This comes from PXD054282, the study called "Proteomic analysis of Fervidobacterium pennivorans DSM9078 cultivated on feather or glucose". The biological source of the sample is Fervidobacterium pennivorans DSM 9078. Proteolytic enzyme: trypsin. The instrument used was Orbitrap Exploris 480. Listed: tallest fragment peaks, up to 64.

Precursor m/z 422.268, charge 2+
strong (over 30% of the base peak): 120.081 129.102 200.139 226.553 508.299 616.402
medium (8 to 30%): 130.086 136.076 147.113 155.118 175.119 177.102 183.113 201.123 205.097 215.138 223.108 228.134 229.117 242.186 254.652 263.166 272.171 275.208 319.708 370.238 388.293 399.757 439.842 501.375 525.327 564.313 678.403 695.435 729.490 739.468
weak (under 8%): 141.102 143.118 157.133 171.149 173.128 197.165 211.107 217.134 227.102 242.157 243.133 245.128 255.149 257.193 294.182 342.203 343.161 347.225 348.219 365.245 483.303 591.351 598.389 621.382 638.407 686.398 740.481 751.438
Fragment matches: 147.11 = y(1), 275.21 = y(2), 388.29 = y(3), 501.38 = y(4), 616.40 = y(5), 729.49 = y(6), 365.25 = y(6)^2, 228.13 = b(2), 343.16 = b(3), 129.10 = y(1)-H2O, 130.09 = y(1)-NH3, 598.39 = y(5)-H2O, 211.11 = b(2)-NH3, 200.14 = a(2), 342.20 = int. LDL
Top candidate: NLDLLKK (0.99)
Modifications: none; Matched intensity: 37%; Bond coverage: 6 of 6; Observed mass: 842.521 Da; Peptide ends: one end was not made by the enzyme; Order not shown by the fragments: none